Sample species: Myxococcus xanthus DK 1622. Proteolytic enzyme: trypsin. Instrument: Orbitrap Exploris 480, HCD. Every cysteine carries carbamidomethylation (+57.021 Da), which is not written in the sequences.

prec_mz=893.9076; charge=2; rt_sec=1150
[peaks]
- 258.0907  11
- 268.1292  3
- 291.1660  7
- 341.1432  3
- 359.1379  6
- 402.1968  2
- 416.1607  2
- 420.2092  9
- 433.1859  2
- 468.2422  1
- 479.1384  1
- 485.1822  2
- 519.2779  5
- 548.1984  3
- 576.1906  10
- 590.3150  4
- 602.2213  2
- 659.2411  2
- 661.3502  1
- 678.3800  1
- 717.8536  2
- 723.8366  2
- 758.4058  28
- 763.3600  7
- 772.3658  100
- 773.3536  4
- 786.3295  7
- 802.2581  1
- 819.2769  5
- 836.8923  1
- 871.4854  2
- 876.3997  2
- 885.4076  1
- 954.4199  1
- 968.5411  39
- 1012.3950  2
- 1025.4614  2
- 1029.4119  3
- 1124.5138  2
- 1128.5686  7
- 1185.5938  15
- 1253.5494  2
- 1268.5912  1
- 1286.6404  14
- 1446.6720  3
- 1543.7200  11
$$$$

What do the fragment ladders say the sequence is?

For the precursor at m/z 893.9076 in charge state 2+, the neutral mass is 1785.801 Da.

The y series is read from the C-terminus and starts from water plus a proton (19.018):
y? 291.1660: +272.1482 = a stretch of undetermined residues
y? 420.2092: +129.0432 = E
y? 519.2779: +99.0687 = V
y? 590.3150: +71.0371 = A
y? 661.3502: +71.0352 = A
y? 758.4058: +97.0556 = P
y? 871.4854: +113.0796 = L/I
y? 968.5411: +97.0557 = P
y? 1128.5686: +160.0275 = C(+57.02)
y? 1185.5938: +57.0252 = G
y? 1286.6404: +101.0466 = T
y? 1446.6720: +160.0316 = C(+57.02)
y? 1543.7200: +97.0480 = P
Whole peptide (MH+) minus the last y ion: 243.09 = a gap that fits D + Q, or E + N, or G + W (order open)

b ladder from the N-terminus, baseline proton = 1.007:
b? 341.1432: +340.1359 = a stretch of undetermined residues
b? 602.2213: +261.0781 = a gap that fits C(+57.02) + T, or M(+15.99) + N (order open)
b? 659.2411: +57.0198 = G
b? 819.2769: +160.0358 = C(+57.02)
b? 1029.4119: +210.1350 = a gap that fits L/I + P (order open)

Combined: <gap 243.09>PCTGCPLPAAVE<gap 272.1482>. These steps give only the mass of each gap. L is written for L/I.

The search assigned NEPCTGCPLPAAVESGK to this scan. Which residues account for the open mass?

- NE: calculated 243.086, observed 243.09
- SGK: calculated 272.148, observed 272.1482
The whole peptide comes to 1785.803 Da, against 1785.801 measured.

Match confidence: very strong
Peaks accounted for: 258.0907 -> internal-PC, 291.1660 -> y3, 341.1432 -> b3, 359.1379 -> internal-PCT, 402.1968 -> y4-H2O, 416.1607 -> internal-PCTG, 420.2092 -> y4, 468.2422 -> internal-PAAVE, 479.1384 -> internal-CTGC, 519.2779 -> y5, 576.1906 -> internal-PCTGC, 590.3150 -> y6, 602.2213 -> b5, 659.2411 -> b6, 661.3502 -> y7, 723.8366 -> y14++, 758.4058 -> y8, 763.3600 -> y15-H2O++, 772.3658 -> y15++, 819.2769 -> b7, 836.8923 -> y16++, 871.4854 -> y9, 968.5411 -> y10, 1012.3950 -> b9-NH3, 1029.4119 -> b9, 1128.5686 -> y11, 1185.5938 -> y12, 1286.6404 -> y13, 1446.6720 -> y14, 1543.7200 -> y15